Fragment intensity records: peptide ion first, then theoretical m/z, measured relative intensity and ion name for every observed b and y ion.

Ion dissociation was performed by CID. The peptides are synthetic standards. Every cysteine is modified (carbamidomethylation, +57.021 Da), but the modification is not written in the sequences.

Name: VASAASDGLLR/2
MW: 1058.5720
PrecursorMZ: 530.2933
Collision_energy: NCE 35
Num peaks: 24
171.11 18 b2
175.12 14 y1
258.14 12 b3
288.20 19 y2
329.18 14 b4
330.69 2 y6^2+
366.21 3 y7^2+
400.22 29 b5
401.29 14 y3
401.72 4 y8^2+
445.24 63 y9^2+
458.31 29 y4
480.76 11 y10^2+
487.25 12 b6
573.34 32 y5
602.28 14 b7
659.30 4 b8
660.37 100 y6
731.40 85 y7
772.38 9 b9
802.44 21 y8
885.47 9 b10
889.47 83 y9
960.51 6 y10

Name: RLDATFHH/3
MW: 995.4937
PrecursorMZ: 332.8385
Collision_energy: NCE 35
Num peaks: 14
156.08 30 y1
220.61 28 y3^2+
270.19 17 b2
271.13 46 y4^2+
279.16 13 b5^2+
293.14 11 y2
306.65 80 y5^2+
385.22 100 b3
421.22 22 b7^2+
440.20 93 y3
456.26 89 b4
541.25 20 y4
557.30 20 b5
704.37 4 b6

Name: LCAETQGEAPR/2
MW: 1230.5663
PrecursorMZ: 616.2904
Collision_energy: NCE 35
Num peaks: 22
175.12 2 y1
272.17 29 y2
274.12 35 b2
343.21 44 y3
345.16 12 b3
444.21 1 y8^2+
472.25 9 y4
474.20 19 b4
479.73 2 y9^2+
529.27 46 y5
559.75 22 y10^2+
575.25 6 b5
657.33 24 y6
703.31 16 b6
758.38 44 y7
760.33 5 b7
887.42 35 y8
889.37 25 b8
958.46 100 y9
960.41 24 b9
1057.46 3 b10
1118.49 1 y10

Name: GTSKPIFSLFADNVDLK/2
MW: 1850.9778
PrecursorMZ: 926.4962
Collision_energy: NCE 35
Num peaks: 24
375.22 3 y3
584.34 3 b6
588.34 17 y5
703.36 7 y6
731.41 6 b7
739.39 4 b14^2+
774.40 11 y7
803.95 12 y14^2+
818.44 4 b8
847.46 5 y15^2+
853.44 2 b16^2+
931.52 1 b9
1034.55 8 y9
1078.59 6 b10
1121.58 20 y10
1149.63 4 b11
1264.66 15 b12
1268.65 19 y11
1378.70 2 b13
1381.74 4 y12
1477.77 6 b14
1478.79 100 y13
1592.80 24 b15
1705.88 3 b16

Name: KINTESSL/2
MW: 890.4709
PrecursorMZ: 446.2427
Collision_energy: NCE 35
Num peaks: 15
132.10 14 y1
219.13 25 y2
242.19 9 b2
306.17 41 y3
337.18 11 b6^2+
356.23 25 b3
380.70 7 b7^2+
435.21 30 y4
457.28 11 b4
536.26 27 y5
586.32 54 b5
650.30 14 y6
673.35 42 b6
760.38 100 b7
763.38 1 y7

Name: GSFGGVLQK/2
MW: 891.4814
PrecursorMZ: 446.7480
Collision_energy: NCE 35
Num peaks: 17
145.06 3 b2
147.11 9 y1
244.17 1 y4^2+
275.17 8 y2
292.13 3 b3
349.15 8 b4
374.72 100 y7^2+
388.26 9 y3
406.17 3 b5
418.24 5 y8^2+
487.32 8 y4
505.24 5 b6
544.35 20 y5
601.37 46 y6
618.32 9 b7
746.38 30 b8
748.44 17 y7

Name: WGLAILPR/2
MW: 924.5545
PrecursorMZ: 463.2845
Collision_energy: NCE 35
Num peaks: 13
175.12 1 y1
244.11 39 b2
272.17 20 y2
341.73 5 y6^2+
357.19 50 b3
385.26 83 y3
428.23 52 b4
498.34 84 y4
541.31 54 b5
569.38 100 y5
654.40 15 b6
682.46 32 y6
739.48 17 y7